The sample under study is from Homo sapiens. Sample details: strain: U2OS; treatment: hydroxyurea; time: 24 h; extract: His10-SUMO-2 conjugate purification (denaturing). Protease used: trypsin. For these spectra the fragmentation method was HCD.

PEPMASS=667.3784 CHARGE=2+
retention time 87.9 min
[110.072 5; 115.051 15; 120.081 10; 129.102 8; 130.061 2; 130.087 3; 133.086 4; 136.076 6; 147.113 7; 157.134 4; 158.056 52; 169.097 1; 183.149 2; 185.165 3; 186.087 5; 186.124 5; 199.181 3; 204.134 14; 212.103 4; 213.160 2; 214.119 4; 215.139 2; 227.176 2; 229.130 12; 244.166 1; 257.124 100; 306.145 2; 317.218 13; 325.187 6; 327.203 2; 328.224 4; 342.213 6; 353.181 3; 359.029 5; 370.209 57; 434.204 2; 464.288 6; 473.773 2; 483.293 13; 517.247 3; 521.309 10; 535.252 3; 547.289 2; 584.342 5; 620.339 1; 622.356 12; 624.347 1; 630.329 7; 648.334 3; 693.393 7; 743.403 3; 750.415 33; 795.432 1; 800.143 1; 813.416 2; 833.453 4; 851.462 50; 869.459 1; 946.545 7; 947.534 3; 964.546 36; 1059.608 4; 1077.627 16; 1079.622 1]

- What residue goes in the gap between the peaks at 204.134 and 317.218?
  Observed 113.084, residue mass 113.084, matched to leucine or isoleucine (L/I).

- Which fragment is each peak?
  147.113 y1 +K; 204.134 y2 +G; 317.218 y3 +L; 464.288 y4 +F; 521.309 y5 +G; 622.356 y6 +T; 693.393 y7 +A; 750.415 y8 +G; 851.462 y9 +T; 964.546 y10 +L; 1077.627 y11 +L; 158.056 b1 +(+43.01)-N; 257.124 b2 +V; 370.209 b3 +L; 483.293 b4 +L; 584.342 b5 +T; 129.102 y1-H2O; 130.087 y1-NH3; 186.124 y2-H2O; 833.453 y9-H2O; 946.545 y10-H2O; 473.773 y10-H2O++; 353.181 b3-NH3; 795.432 b8-H2O; 130.061 a1; 229.130 a2; 342.213 a3; 185.165 int VL-CO; 199.181 int LL-CO; 213.160 int VL; 215.139 int LT; 227.176 int LL; 306.145 int TGF; 328.224 int LLT; 120.081 immonium F

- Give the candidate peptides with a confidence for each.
  (+43.01)-NVLLTGATGFLGK (prob. 0.99)

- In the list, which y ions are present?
  y1, y2, y3, y4, y5, y6, y7, y8, y9, y10 and y11.

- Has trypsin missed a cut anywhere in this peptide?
  Missed sites: 0.